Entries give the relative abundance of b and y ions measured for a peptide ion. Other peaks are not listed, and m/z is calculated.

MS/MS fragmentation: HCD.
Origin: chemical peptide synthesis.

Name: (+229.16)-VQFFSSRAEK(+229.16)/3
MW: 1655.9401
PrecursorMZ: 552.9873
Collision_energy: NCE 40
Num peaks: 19
329.24 37 b1
376.28 38 y1
410.25 4 y5²⁺
453.76 4 y6²⁺
457.30 58 b2
505.32 30 y2
527.30 9 y7²⁺
541.30 11 b7²⁺
576.36 64 y3
600.83 11 y8²⁺
604.37 56 b3
641.34 6 b9²⁺
664.86 32 y9²⁺
751.43 100 b4
838.47 12 b5
906.52 5 y6
925.50 7 b6
1053.59 6 y7
1200.66 6 y8

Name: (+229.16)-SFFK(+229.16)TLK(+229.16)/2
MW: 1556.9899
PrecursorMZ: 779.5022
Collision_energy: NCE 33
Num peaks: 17
317.20 40 b1
376.28 100 y1
464.27 35 b2
474.34 16 y4²⁺
489.36 29 y2
535.33 13 b5²⁺
547.87 28 y5²⁺
590.41 59 y3
591.87 30 b6²⁺
611.34 21 b3
621.40 53 y6²⁺
947.67 23 y4
968.60 37 b4
1069.64 20 b5
1094.73 21 y5
1182.73 26 b6
1241.80 15 y6

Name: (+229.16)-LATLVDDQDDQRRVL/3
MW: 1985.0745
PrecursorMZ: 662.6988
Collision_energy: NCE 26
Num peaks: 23
132.10 3 y1
231.17 1 y2
272.19 1 y4²⁺
336.22 84 y5²⁺
343.25 9 b1
387.27 3 y3
393.73 46 y6²⁺
414.29 5 b2
451.25 3 y7²⁺
515.28 100 y8²⁺
572.79 89 y9²⁺
628.42 14 b4
630.30 2 y10²⁺
671.43 2 y5
727.49 8 b5
786.46 1 y6
786.90 2 y13²⁺
800.41 2 b12²⁺
822.42 8 y14²⁺
842.52 22 b6
957.55 25 b7
1200.63 7 b9
1315.66 9 b10